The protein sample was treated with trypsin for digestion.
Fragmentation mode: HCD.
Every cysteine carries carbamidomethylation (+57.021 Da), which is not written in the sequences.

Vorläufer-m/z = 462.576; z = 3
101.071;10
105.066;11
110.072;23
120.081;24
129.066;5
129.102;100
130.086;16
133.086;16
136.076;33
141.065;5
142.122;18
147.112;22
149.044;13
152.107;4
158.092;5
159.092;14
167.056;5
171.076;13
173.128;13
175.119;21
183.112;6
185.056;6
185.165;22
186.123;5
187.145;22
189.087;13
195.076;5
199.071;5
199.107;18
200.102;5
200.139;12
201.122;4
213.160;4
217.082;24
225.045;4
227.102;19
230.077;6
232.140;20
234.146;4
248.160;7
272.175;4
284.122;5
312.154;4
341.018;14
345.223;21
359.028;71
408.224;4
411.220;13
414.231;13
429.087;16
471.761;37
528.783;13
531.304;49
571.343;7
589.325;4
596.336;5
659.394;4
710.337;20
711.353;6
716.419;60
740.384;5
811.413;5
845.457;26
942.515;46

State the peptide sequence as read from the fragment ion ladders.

Since the precursor at m/z 462.576 has charge 3+, its neutral mass is 1384.706 Da.

y-ion series, C-terminus onward, starting at 19.018 (water plus a proton):
y1 175.119: +156.101 = R
y2 232.140: +57.021 = G
y3 345.223: +113.083 = L/I
y4 531.304: +186.081 = W
y5 659.394: +128.090 = K
y6 716.419: +57.025 = G
y7 845.457: +129.038 = E
y8 942.515: +97.058 = P
Mass difference, last y ion to MH+: 443.20 = a gap, left open

Partial sequence: [443.20]PEGKWLGR. I and L are not distinguished.

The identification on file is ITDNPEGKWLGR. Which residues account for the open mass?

The gap of 443.20 is ITDN, calculated 443.202.
The peptide's calculated mass is 1384.710 Da.

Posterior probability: 99%
Fragment matches: y1-17 = 158.092, imm W = 159.092, y1 = 175.119, a2 = 187.145, y2 = 232.140, internal PEG = 284.122, b3-18 = 312.154, y3 = 345.223, y7-18^2+ = 414.231, y8^2+ = 471.761, y9^2+ = 528.783, y4 = 531.304, y5 = 659.394, y6 = 716.419, y7 = 845.457, y8 = 942.515